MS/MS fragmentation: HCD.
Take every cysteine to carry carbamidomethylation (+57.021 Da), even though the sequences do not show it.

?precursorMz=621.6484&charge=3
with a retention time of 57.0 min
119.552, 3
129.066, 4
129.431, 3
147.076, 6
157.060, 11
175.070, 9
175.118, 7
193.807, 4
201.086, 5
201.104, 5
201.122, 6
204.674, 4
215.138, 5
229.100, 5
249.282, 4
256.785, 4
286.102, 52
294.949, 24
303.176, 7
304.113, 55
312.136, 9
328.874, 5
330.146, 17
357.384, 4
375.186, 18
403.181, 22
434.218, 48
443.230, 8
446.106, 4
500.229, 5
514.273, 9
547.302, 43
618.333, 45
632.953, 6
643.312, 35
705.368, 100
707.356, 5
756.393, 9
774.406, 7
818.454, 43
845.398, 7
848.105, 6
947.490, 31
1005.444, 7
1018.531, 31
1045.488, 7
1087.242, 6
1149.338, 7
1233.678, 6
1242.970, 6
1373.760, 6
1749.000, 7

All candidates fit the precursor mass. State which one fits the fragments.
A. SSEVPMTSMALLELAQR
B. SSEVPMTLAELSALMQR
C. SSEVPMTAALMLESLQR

Answer: B
b and y ions matched in the spectrum: 6 for A, 15 for B and 6 for C.

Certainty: 99%
Fragment ions: a2 (147.08); b2-H2O (157.06); b2 (175.07); y1 (175.12); int(AE) (201.09); int(PM-CO) (201.10); int(LS) (201.12); int(TL) (215.14); int(PM) (229.10); b3-H2O (286.10); y2 (303.18); b3 (304.11); int(PMT-H2O) (312.14); int(PMT) (330.15); a4 (375.19); b4 (403.18); y3 (434.22); int(PMTL) (443.23); b5 (500.23); y4 (547.30); y5 (618.33); int(PMTLAE) (643.31); y6 (705.37); y7 (818.45); b8 (845.40); y8 (947.49); y9 (1018.53); b10 (1045.49)